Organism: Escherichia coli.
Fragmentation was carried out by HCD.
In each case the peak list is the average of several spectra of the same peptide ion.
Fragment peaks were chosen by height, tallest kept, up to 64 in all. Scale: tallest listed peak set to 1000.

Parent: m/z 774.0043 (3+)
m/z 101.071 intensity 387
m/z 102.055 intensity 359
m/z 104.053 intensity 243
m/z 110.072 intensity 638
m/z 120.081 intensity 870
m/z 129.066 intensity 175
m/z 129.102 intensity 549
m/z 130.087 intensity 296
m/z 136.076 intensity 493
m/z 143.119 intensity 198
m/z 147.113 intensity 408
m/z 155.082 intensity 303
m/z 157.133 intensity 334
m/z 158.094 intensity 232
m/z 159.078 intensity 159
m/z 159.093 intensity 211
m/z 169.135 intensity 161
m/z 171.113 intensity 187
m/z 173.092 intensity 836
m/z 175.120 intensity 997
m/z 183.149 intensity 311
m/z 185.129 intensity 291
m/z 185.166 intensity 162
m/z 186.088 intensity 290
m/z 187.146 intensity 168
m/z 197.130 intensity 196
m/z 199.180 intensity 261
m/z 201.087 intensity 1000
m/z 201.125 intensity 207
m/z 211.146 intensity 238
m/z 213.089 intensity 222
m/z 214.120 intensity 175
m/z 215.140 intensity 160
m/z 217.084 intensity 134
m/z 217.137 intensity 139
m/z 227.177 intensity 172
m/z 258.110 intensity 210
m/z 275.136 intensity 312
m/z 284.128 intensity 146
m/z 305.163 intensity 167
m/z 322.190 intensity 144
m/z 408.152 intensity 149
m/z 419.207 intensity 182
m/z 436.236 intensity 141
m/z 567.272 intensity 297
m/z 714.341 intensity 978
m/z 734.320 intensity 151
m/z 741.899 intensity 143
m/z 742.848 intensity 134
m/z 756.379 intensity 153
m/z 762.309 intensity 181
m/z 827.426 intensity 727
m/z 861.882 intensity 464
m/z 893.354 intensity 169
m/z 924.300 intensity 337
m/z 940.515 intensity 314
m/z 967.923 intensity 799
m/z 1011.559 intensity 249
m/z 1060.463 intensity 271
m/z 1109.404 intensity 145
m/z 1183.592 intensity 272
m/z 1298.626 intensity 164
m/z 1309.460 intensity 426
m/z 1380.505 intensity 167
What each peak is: y1 +R 175.120, y2 +F 322.190, y3 +N 436.236, y4 +M 567.272, y5 +F 714.341, y6 +I 827.426, y7 +L 940.515, y8 +A 1011.559, y10 +GD 1183.592, y11 +D 1298.626, y17^2 967.923, y19^2 +GQ 1060.463, b2 +AE 201.087, b3 +G 258.110, b8 762.309, b9 +M 893.354, b13 1309.460, b14 +A 1380.505, y1-NH3 158.094, y2-NH3 305.163, y3-NH3 419.207, a2 173.092, a8 734.320, internal AL-CO 157.133, internal AL 185.129, internal GQ 186.088, internal LI-CO 199.180, internal LI 227.177, imm Q 101.071, imm E 102.055, imm M 104.053, imm F 120.081
Candidates: {"AEGQPDAAMEDGDALIFMNFR + a sodium ion in place of a proton (+21.982 Da) (site open)": "confident"}
From protein: 2,3-bisphosphoglycerate-independent phosphoglycerate mutase (gpmI, P37689) | Protein positions: 243-263 | Species: Escherichia coli